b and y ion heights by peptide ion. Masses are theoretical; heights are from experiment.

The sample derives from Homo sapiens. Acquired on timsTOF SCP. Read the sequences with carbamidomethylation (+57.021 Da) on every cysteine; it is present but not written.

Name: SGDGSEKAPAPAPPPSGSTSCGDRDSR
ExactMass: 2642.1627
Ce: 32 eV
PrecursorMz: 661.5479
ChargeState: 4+
mz_array: [450.7065, 599.2493, 499.2329, 739.8181, 583.2778, 642.7653, 788.3444, 691.2917, 732.3159, 872.3894, 260.0877, 533.1838, 262.1510, 900.4058, 415.1880, 377.1779, 823.8630, 661.2787, 533.2791, 865.3581, 534.7515, 829.3687, 1068.4956, 317.1092]
intensity_array: [100, 80, 72, 70, 69, 68, 67, 63, 61, 59, 56, 56, 50, 50, 49, 48, 47, 45, 44, 43, 34, 33, 23, 17]
label: ["b10 2+", "y11 2+", "b11 2+", "y14 2+", "b13 2+", "y12 2+", "y15 2+", "y13 2+", "b8", "y17 2+", "b3", "b6", "y2", "b10", "b9 2+", "y3", "y16 2+", "b7", "y4", "y7", "b12 2+", "b9", "b12", "b4"]

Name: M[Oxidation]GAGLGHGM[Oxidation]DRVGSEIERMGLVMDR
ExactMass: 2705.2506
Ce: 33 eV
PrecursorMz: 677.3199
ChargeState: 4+
mz_array: [796.4001, 333.1227, 290.1459, 446.2068, 421.1864, 746.8660, 821.4008, 690.3604, 718.3552, 553.7759, 276.1013, 489.2546, 633.3389]
intensity_array: [100, 85, 61, 59, 50, 43, 42, 37, 37, 29, 28, 24, 23]
label: ["y14 2+", "b4", "y2", "b5", "y3", "y13 2+", "y7", "y6", "y12 2+", "y9 2+", "b3", "y8 2+", "y5"]

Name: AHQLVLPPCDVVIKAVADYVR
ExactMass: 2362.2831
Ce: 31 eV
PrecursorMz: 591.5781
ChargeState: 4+
mz_array: [461.2613, 549.3143, 437.2507, 337.1619, 921.5153, 450.2459, 793.4203, 722.3832]
intensity_array: [100, 100, 70, 59, 55, 51, 47, 44]
label: ["y8 2+", "b5", "y3", "b3", "y8", "b4", "y7", "y6"]

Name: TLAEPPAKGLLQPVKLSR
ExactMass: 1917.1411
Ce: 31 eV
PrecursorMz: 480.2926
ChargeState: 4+
mz_array: [503.3300, 350.2292, 414.2585, 286.1761, 375.2350, 703.9457, 262.1510, 699.4512]
intensity_array: [100, 89, 56, 41, 40, 39, 28, 19]
label: ["y4", "y6 2+", "y7 2+", "b3", "y3", "y13 2+", "y2", "y6"]